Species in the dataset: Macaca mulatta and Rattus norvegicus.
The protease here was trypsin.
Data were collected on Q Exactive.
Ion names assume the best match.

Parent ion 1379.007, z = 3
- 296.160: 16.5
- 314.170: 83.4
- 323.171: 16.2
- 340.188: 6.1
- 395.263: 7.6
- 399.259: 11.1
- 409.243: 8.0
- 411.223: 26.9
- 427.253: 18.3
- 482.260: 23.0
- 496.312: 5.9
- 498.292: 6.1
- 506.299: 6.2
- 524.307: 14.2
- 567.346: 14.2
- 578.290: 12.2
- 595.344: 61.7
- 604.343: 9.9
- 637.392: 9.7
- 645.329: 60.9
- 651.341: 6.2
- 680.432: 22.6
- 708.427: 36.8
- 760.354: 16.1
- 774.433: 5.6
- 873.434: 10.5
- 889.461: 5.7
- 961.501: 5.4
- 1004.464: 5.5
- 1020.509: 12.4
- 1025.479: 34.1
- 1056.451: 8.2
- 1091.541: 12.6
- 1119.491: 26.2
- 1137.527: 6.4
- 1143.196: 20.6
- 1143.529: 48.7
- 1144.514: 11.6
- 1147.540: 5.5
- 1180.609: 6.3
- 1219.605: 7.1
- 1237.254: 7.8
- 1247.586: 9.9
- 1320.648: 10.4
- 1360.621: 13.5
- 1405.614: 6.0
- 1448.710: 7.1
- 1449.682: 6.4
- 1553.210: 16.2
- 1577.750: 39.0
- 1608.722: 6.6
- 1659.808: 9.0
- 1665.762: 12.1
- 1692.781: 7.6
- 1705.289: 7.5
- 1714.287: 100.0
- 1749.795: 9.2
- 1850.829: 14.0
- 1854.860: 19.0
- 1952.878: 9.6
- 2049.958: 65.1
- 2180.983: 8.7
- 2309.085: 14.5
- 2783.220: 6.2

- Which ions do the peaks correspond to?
  645.329,y(6)+
323.171,y(6)++
760.354,y(7)+ +D
873.434,y(8)+ +I
1020.509,y(9)+ +F
1091.541,y(10)+ +A
1219.605,y(11)+ +Q
1320.648,y(12)+ +T
1448.710,y(13)+ +Q
1577.750,y(14)+ +E
1692.781,y(15)+ +D
1952.878,y(17)+ +PY
2049.958,y(18)+ +P
1025.479,y(18)++
2180.983,y(19)+ +M
2309.085,y(20)+ +K
1553.210,y(28)++
1665.762,y(30)++ +PQ
1714.287,y(31)++ +P
1749.795,y(32)++ +A
1854.860,y(34)++ +PL
314.170,b(3)+ +EAL
427.253,b(4)+ +L
524.307,b(5)+ +P
637.392,b(6)+ +L
708.427,b(7)+ +A
1608.722,y(29)-NH3++
1705.289,y(31)-H2O++
296.160,b(3)-H2O+
409.243,b(4)-H2O+
506.299,b(5)-H2O+
1449.682,b(27)-H2O++
399.259,a(4)+
496.312,a(5)+
680.432,a(7)+
395.263,internal ALLP
578.290,internal PPQPAS
604.343,internal PLAPPQ

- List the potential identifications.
  EALLPLAPPQPASPAEEDKMPPYDEQTQAFIDAAQEAR (prob. 0.99)